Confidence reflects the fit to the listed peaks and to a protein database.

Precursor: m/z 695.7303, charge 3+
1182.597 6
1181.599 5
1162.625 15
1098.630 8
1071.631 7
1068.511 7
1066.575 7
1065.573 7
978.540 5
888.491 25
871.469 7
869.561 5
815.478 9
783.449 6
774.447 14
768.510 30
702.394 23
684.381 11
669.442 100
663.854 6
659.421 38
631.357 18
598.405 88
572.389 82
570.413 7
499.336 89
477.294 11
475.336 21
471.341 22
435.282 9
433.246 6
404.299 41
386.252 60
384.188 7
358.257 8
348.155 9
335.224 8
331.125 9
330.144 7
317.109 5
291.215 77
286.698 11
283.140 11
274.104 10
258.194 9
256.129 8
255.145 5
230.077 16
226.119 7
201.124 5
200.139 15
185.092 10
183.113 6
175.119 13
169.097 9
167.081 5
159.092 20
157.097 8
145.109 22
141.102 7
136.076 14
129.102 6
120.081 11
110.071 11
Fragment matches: 291.215 = y1 | 404.299 = y2 | 475.336 = y3 | 572.389 = y4 | 286.698 = y4^2 | 659.421 = y5 | 774.447 = y6 | 888.491 = y7 | 258.194 = b1 | 386.252 = b3 | 499.336 = b4 | 598.405 = b5 | 669.442 = b6 | 768.510 = b7 | 869.561 = b8 | 1098.630 = b11 | 871.469 = y7-NH3 | 358.257 = a3 | 471.341 = a4 | 570.413 = a5 | 129.102 = int(GV-CO) | 141.102 = int(PA-CO) | 157.097 = int(GV) | 167.081 = int(SP-H2O) | 169.097 = int(PA) | 183.113 = int(VT-H2O) | 185.092 = int(SP) | 201.124 = int(VT) | 230.077 = int(ND) | 256.129 = int(SPA) | 274.104 = int(TGD) | 317.109 = int(NDS) | 331.125 = int(TGDG) | 145.109 = tag ion
Proposed peptides:
1. [iTRAQ4plex]-LGAIVAVTGDGVNDSPALK[iTRAQ4plex] | very strong
Mods: an iTRAQ 4-plex tag on the N-terminus and an iTRAQ 4-plex tag on K19; Elemental formula: C86[13C]6H157N23[15N]2O29; Residues the ladder does not order: G2-A3, G9-G11

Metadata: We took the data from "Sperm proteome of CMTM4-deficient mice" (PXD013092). The sample derives from Mus musculus. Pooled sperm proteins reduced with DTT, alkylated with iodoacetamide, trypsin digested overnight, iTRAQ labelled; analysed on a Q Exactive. Peptides were produced with trypsin as the protease. Acquired on Q Exactive.